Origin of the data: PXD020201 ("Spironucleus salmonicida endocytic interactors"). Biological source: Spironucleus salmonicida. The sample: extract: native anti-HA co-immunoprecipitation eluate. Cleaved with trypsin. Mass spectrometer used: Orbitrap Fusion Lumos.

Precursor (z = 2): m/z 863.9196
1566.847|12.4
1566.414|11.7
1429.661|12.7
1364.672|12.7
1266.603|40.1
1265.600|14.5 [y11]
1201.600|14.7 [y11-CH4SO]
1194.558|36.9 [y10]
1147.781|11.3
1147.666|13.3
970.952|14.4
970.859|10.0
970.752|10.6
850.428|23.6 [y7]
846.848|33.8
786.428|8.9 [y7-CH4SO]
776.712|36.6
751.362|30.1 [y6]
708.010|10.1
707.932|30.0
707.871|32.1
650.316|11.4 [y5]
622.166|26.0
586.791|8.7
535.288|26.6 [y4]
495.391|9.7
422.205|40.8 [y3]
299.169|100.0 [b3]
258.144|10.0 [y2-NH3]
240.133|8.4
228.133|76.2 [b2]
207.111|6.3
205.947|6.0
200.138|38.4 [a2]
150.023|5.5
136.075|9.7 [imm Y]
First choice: NLAYADQTVTDIM[Oxidation]QK
Confidence: almost certain, 99%
Mods: oxidation on M13; Precursor mass error: +0.2 ppm; Matched intensity: 55%; Bond coverage: 9 of 14; Organism: Spironucleus salmonicida